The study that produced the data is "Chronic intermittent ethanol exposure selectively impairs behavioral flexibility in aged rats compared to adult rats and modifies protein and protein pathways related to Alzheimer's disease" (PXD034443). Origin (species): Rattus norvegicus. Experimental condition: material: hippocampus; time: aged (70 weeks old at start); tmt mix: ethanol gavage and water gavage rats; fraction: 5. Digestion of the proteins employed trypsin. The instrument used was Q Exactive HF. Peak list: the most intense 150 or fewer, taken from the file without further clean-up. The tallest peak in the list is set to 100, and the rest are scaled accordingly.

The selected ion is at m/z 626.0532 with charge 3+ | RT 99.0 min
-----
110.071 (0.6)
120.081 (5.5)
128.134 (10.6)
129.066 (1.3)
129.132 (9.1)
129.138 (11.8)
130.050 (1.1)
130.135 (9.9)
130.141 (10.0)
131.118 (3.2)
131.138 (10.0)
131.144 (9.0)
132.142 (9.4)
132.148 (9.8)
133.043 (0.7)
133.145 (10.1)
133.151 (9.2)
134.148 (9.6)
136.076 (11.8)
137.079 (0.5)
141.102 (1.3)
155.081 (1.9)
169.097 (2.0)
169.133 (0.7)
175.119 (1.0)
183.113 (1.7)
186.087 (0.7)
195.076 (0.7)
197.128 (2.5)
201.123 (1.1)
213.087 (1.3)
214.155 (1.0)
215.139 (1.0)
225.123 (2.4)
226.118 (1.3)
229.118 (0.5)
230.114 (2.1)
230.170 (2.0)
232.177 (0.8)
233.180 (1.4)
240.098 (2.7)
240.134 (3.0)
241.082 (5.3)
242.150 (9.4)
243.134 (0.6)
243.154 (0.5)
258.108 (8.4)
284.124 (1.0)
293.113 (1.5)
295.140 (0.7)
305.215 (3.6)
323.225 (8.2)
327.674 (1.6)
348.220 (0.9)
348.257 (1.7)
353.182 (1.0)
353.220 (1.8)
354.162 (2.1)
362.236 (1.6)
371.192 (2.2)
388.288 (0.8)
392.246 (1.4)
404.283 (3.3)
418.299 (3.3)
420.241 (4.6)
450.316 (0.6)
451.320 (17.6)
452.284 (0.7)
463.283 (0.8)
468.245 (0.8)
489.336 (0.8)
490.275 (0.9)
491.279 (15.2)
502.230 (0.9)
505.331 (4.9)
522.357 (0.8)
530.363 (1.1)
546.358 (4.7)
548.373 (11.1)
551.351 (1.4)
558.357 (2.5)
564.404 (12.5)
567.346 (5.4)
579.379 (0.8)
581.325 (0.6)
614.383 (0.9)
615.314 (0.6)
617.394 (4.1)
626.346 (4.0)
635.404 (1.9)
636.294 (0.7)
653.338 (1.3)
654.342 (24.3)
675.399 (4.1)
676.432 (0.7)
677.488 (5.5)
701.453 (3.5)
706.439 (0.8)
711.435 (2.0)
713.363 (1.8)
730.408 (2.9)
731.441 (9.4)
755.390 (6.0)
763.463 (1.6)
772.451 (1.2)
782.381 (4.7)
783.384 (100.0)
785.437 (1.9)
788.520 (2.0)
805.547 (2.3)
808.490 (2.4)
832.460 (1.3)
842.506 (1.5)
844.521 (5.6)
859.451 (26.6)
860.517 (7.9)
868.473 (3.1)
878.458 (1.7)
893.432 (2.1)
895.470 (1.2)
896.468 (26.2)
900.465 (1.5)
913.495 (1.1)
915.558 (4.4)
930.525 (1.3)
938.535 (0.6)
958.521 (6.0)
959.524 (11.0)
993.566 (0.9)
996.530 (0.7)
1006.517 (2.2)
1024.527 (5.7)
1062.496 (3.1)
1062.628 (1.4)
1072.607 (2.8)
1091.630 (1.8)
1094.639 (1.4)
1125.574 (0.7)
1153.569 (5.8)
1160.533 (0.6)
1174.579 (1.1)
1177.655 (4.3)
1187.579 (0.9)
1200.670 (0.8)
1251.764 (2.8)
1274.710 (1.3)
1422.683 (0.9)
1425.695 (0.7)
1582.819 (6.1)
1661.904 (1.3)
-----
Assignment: [+304.2071]-VYYEVIQLIK[+304.2071]
Est. probability: 99%
Other contenders: none
Modifications: a TMTpro tag on the N-terminus and a TMTpro tag on K10 | Elemental formula: C78[13C]14H148N14[15N]4O22 | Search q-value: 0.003 | Protein match: Nonsense-mediated mRNA decay factor (Smg5, E9PU03) | Residues: 86-95 | Taxon: Rattus norvegicus | Observed mass: 1875.138 Da | Order not shown by the fragments: none
Identified fragments: 128.134 reporter ion | 129.132 reporter ion | 129.138 reporter ion | 130.135 reporter ion | 130.141 reporter ion | 131.138 reporter ion | 131.144 reporter ion | 132.142 reporter ion | 132.148 reporter ion | 133.145 reporter ion | 133.151 reporter ion | 134.148 reporter ion | 136.076 imm Y | 137.079 imm Y isotope | 305.215 tag ion | 404.283 b1 | 451.320 y1 | 564.404 y2 | 567.346 b2 | 677.488 y3 | 730.408 b3 | 788.520 y4-NH3 | 805.547 y4 | 859.451 b4 | 930.525 a5 | 958.521 b5